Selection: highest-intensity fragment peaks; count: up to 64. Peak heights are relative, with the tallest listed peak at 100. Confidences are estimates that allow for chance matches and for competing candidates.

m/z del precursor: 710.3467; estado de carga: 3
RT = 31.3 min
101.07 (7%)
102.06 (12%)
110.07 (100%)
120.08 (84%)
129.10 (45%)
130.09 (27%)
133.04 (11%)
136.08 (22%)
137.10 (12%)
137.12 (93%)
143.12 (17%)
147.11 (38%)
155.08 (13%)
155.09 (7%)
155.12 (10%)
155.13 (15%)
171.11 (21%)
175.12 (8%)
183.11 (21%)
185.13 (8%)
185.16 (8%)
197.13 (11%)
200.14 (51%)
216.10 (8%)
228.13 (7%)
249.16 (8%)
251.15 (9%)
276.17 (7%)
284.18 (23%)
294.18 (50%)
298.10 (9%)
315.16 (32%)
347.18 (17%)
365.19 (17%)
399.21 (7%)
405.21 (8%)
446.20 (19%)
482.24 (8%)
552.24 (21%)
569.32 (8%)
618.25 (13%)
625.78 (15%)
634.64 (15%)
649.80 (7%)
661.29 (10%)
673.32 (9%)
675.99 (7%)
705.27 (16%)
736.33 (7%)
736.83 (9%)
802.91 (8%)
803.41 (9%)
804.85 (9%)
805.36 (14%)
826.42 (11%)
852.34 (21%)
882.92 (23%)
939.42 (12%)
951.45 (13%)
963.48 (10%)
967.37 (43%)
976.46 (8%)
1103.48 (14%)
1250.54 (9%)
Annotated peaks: 110.07 imm(H), 120.08 imm(F), 200.14 a2, 294.18 y2, 129.10 y1-H2O, 147.11 y1, 130.09 y1-NH3, 882.92 y14^2, 136.08 imm(Y), 365.19 b3, 347.18 b3-H2O, 634.64 y15^3, 951.45 y15^2, 939.42 y7, 102.06 imm(E), 133.04 imm(C(cam)), 673.32 y5, 298.10 HC[+57.0215] internal, 803.41 y13^2 M+1, 251.15 LH internal, 185.13 AL internal, 405.21 y3-H2O, 802.91 y13^2, 276.17 y2-H2O, 228.13 b2
Ranking: {"NLHC[+57.0215]ALRPLDHESYEFK": "90%"}
Theoretical neutral mass: 2128.0160 Da
Error: +1.1 ppm
Bond coverage: 7 of 16
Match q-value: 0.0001
Protein's organism: Homo sapiens

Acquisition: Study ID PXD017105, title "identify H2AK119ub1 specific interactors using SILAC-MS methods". In terms of species, the sample is from Homo sapiens. The sample: strain: HEK293T; material: nuclear extract pull-down; extract: mononucleosome pull-down, in-gel digest; bait: H2AK119ub1 mononucleosome and unmodified H2A mononucleosome mixed. Digestion of the proteins employed trypsin. Data were collected with HCD fragmentation on Q Exactive.